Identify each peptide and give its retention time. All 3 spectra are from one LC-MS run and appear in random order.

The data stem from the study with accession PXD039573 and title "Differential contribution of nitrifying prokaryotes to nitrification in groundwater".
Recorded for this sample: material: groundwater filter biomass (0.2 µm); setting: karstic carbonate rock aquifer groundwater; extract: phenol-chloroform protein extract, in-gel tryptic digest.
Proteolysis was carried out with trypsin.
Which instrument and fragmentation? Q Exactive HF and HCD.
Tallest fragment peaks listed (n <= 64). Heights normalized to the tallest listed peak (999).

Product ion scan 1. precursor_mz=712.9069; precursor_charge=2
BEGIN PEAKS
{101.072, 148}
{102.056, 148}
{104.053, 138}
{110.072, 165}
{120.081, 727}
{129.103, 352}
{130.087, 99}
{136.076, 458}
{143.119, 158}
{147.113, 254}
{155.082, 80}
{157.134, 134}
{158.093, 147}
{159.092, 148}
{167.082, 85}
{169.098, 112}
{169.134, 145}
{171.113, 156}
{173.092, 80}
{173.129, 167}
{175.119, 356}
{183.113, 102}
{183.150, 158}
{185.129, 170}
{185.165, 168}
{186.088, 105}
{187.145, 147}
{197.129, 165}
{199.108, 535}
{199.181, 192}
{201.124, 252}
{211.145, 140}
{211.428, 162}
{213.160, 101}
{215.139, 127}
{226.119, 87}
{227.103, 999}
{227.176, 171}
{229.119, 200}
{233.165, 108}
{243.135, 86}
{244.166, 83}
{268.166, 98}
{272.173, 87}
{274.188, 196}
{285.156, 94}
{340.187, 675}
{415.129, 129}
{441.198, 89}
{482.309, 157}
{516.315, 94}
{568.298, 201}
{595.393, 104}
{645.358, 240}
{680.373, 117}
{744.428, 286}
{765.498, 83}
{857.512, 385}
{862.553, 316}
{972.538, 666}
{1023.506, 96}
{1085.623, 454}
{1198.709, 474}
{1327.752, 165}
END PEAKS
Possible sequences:
* PELLDLVELEVR, 99%
Ion assignments: 227.103: b2; 340.187: b3; 972.538: y8; 199.108: a2; 1198.709: y10; 1085.623: y9; 857.512: y7; 175.119: y1; 744.428: y6; 201.124: LD-CO internal; 645.358: y5; 568.298: b5; 229.119: LD internal; 274.188: y2; 199.181: LL-CO internal; 227.176: LL internal; 185.165: LV-CO internal; 1327.752: y11; 102.056: imm(E); 158.093: y1-NH3; 215.139: EL-CO internal; 213.160: LV internal; 516.315: y4; 243.135: EL internal
Elution time: 83.0 minutes

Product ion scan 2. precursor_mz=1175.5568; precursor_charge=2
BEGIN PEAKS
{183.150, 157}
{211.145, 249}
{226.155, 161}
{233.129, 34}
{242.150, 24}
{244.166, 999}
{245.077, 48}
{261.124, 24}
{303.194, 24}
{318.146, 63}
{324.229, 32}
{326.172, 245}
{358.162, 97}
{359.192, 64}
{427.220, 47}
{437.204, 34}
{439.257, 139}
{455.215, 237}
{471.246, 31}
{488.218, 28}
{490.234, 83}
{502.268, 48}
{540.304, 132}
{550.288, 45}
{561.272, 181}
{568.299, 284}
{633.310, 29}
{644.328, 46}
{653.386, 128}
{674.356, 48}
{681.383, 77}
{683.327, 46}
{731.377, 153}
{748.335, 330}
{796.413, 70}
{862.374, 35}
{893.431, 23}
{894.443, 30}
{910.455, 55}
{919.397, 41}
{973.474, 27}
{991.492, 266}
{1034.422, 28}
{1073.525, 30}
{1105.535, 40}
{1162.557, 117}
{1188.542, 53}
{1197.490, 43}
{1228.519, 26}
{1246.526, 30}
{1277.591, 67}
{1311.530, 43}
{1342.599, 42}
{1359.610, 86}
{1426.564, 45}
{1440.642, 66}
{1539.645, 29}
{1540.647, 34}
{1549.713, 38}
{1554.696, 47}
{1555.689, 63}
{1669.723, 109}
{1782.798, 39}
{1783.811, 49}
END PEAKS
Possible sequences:
* LPLDELN(+0.98)NYDGNPYGLAMDPK, 90%
* LPLDELNN(+0.98)YDGNPYGLAMDPK, 5%
The fragments leave the site open.
Ion assignments for the leading candidate: 244.166: y2; 568.299: b5; 991.492: y9; 211.145: b2; 326.172: PLD internal; 455.215: PLDE internal; 561.272: y5; 226.155: y2-H2O; 183.150: a2; 731.377: y7; 439.257: b4; 540.304: a5; 653.386: a6; 1162.557: y11; 1669.723: y15; 358.162: LDE internal; 1359.610: b12; 490.234: y4; 681.383: b6; 796.413: b7; 1277.591: y12; 1440.642: y13; 359.192: y3; 1555.689: y14 iso1; 318.146: PYG internal; 910.455: b8; 1188.542: b10; 1783.811: y16 iso1; 245.077: DE internal; 674.356: y6; 502.268: PYGLA internal; 1554.696: y14; 683.327: PLDELN(+0.98) internal; 550.288: b5-H2O; 1105.535: y10; 1782.798: y16; 233.129: PY-CO internal; 324.229: b3; 471.246: LDEL internal; 1073.525: b9; 894.443: y8; 633.310: PYGLAM internal; 973.474: y9-H2O; 242.150: GLA internal; 261.124: PY internal; 893.431: b8-NH3
Elution time: 65.4 minutes

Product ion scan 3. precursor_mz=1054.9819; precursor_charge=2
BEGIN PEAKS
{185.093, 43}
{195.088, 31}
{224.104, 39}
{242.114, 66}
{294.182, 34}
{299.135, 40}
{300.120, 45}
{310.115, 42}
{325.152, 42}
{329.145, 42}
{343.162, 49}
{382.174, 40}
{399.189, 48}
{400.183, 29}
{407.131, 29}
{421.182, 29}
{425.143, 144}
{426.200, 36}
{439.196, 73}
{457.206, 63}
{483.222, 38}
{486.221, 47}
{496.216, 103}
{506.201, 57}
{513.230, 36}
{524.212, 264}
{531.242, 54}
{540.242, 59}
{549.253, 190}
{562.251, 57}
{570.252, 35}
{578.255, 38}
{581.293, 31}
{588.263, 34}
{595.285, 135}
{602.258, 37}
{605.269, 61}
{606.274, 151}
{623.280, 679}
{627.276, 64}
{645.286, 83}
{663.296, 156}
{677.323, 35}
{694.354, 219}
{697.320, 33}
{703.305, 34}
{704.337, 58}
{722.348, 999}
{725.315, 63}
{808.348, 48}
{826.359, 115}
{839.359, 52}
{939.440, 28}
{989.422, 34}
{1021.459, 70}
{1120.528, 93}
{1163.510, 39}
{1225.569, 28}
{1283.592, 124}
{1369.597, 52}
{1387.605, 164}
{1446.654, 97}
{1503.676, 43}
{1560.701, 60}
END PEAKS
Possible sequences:
* HGDDVVVPSDVYYGGPSGTTS, 99%
Ion assignments: 722.348: b7; 623.280: b6; 524.212: b5; 694.354: a7; 549.253: y6; 1387.605: y14; 663.296: y8; 606.274: y7; 425.143: b4; 595.285: a6; 1283.592: b12; 826.359: y9; 496.216: a5; 1446.654: b13; 1120.528: b11; 645.286: y8-H2O; 1021.459: b10; 242.114: GPS internal; 725.315: PSDVYY internal; 605.269: b6-H2O; 1560.701: b15; 704.337: b7-H2O; 506.201: b5-H2O; 562.251: PSDVY internal; 531.242: y6-H2O; 1369.597: y14-H2O; 343.162: PSGT internal; 399.189: VPSD internal; 808.348: y9-H2O; 300.120: PSD internal; 185.093: PS internal; 1503.676: b14; 310.115: b3; 299.135: GGPS internal; 224.104: GPS-H2O internal; 483.222: VYYG internal; 426.200: VYY internal; 588.263: y7-H2O; 989.422: y10; 195.088: b2; 407.131: b4-H2O
Elution time: 45.7 minutes